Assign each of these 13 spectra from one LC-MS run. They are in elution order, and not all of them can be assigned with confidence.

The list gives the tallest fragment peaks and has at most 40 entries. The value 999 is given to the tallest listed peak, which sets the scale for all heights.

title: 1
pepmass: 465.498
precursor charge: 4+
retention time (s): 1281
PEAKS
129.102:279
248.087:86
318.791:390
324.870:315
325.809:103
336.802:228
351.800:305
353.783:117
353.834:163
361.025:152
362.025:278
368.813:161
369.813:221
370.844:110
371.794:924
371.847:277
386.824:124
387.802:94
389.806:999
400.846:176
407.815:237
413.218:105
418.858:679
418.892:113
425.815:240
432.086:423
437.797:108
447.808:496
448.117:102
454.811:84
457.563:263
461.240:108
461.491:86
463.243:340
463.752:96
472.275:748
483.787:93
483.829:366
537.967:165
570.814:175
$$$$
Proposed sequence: no reliable match
Neutral mass: 1857.963 Da

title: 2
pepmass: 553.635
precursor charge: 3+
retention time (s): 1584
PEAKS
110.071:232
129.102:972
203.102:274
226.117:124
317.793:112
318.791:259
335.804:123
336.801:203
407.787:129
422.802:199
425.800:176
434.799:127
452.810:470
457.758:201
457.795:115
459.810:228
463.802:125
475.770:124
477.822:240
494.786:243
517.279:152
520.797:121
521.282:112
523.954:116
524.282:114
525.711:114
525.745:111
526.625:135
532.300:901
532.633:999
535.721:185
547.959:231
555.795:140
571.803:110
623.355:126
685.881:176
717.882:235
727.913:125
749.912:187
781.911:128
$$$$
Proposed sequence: no peptide assigned
Neutral mass: 1657.883 Da

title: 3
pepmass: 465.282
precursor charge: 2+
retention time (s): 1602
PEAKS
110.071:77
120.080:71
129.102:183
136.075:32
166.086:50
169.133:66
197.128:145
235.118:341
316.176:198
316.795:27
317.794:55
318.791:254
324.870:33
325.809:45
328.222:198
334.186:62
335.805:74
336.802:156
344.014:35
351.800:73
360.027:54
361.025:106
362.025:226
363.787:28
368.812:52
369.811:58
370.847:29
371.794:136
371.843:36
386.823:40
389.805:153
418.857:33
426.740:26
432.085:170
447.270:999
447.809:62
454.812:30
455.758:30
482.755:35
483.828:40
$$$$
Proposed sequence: no reliable match
Neutral mass: 928.549 Da

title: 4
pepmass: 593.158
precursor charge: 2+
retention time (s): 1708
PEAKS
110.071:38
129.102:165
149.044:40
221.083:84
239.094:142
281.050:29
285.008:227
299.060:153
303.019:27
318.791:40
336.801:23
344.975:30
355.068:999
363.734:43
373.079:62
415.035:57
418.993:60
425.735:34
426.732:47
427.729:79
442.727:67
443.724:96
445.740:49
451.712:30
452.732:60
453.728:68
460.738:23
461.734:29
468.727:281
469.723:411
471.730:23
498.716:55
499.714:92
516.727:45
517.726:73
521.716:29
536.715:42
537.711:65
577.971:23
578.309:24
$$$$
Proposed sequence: unknown
Neutral mass: 1184.301 Da

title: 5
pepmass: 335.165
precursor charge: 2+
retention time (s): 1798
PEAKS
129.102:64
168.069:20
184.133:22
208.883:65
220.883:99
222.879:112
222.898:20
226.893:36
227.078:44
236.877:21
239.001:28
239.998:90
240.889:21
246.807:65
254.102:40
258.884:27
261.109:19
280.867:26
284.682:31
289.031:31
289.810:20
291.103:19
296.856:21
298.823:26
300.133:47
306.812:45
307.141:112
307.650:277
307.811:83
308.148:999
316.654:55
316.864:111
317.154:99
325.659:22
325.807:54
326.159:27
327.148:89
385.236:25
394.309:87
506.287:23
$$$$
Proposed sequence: unidentified
Neutral mass: 668.315 Da

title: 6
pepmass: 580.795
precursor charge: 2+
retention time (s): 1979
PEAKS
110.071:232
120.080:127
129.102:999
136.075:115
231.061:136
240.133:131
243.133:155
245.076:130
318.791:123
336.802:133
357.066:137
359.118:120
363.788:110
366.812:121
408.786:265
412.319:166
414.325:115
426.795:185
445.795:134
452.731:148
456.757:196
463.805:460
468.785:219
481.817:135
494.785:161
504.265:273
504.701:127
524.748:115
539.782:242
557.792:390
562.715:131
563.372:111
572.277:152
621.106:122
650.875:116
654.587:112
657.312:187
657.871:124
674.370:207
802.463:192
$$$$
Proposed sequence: unassigned
Neutral mass: 1159.575 Da

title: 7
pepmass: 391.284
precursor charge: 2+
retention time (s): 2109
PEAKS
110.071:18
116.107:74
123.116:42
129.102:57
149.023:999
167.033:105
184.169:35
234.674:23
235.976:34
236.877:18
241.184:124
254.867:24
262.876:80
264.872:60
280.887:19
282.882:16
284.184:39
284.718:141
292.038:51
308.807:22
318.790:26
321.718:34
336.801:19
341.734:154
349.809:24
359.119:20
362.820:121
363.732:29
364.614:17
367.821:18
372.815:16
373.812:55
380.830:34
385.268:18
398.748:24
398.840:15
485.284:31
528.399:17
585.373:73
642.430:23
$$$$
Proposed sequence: unknown
Neutral mass: 780.553 Da

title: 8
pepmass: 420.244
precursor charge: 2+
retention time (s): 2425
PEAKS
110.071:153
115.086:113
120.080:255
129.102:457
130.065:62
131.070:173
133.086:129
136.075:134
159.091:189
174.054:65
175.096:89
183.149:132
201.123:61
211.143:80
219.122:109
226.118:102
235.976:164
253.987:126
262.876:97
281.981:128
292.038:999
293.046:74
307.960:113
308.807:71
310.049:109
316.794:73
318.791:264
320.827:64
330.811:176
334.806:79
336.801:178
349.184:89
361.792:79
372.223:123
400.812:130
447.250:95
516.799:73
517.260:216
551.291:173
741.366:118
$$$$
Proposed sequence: unidentified
Neutral mass: 838.473 Da

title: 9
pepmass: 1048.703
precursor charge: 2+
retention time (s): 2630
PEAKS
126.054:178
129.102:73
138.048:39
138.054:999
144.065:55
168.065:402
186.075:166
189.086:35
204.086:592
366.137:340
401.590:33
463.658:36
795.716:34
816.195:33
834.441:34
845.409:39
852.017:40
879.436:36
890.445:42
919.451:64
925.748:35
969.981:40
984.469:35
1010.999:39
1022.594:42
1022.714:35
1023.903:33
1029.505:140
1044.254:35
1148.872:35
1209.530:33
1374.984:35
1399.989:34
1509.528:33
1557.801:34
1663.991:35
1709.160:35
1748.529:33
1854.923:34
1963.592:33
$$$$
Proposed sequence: unidentified
Neutral mass: 2095.391 Da

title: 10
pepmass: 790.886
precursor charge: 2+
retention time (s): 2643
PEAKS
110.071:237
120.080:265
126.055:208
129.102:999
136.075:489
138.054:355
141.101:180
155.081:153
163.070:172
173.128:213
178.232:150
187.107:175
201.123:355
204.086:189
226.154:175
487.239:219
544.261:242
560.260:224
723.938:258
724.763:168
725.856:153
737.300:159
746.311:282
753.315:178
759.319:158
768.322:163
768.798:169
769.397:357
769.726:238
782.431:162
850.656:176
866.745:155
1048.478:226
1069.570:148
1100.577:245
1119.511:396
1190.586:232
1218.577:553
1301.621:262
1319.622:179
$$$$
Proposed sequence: GTGENYRGNVAVTVSG 90%
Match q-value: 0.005; Protein's organism: Homo sapiens; Neutral mass: 1579.757 Da
Interpreted peaks:
136.075,imm(Y)
163.070,y2
560.260,b11 2+
1048.478,b10
1119.511,b11
1190.586,a12
1218.577,b12
1301.621,b13-H2O
1319.622,b13

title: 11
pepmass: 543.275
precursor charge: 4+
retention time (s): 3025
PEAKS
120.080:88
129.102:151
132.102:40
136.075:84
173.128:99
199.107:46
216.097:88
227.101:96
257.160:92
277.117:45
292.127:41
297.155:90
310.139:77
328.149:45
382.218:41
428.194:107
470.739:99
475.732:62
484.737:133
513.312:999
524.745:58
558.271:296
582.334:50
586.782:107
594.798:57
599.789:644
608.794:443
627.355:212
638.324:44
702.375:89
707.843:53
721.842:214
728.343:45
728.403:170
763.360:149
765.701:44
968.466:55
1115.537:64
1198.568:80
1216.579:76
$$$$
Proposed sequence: (pyro)-QEPHRHSIFTPETNPRAGL 90%
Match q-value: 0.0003; Protein's organism: Homo sapiens; Neutral mass: 2169.071 Da
Interpreted peaks:
120.080,imm(F)
132.102,y1
199.107,int TP
216.097,int TN
227.101,int EP
257.160,y5 2+
310.139,a3
328.149,int TPE
382.218,int PRAG
428.194,b7 2+
475.732,b8-H2O 2+
484.737,b8 2+
513.312,y5
558.271,b9 2+
599.789,b10-H2O 2+
608.794,b10 2+
627.355,y6
721.842,b12 2+
728.403,y7
763.360,b13-H2O 2+
968.466,b8
1115.537,b9
1198.568,b10-H2O
1216.579,b10

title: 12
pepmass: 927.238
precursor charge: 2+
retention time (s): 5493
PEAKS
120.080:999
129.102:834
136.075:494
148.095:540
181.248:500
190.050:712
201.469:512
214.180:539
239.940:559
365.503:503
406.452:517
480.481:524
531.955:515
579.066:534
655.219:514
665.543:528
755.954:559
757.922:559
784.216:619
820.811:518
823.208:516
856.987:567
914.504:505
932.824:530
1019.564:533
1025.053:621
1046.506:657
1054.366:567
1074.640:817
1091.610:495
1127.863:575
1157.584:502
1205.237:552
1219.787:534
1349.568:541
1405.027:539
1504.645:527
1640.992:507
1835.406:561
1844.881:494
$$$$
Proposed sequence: unidentified
Neutral mass: 1852.461 Da

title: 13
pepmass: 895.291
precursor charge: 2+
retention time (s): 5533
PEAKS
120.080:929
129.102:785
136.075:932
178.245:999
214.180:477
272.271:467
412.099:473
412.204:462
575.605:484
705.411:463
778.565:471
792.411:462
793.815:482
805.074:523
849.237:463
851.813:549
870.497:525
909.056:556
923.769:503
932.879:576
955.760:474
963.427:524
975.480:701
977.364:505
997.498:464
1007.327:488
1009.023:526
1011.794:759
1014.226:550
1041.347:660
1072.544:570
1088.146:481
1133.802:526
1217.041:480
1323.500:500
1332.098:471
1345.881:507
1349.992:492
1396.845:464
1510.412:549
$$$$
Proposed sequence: none found
Neutral mass: 1788.567 Da

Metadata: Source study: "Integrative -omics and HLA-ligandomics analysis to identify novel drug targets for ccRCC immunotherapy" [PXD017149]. Biological source: Homo sapiens. HLA class I (W6/32) and class II (Tü39, L243) peptide complexes immunoaffinity purified from tissue; peptides analysed by reversed-phase nanoLC-MS/MS on LTQ Orbitrap, five technical replicates per sample; Proteome Discoverer search, unspecific cleavage, 5% FDR. Sample conditions: material: tumor tissue; clinical group: clear cell renal cell carcinoma; extract: HLA class II peptides (Tü39 and L243 immunoprecipitation). Undigested sample; no protease applied. Spectra were acquired by HCD fragmentation; the instrument was LTQ Orbitrap.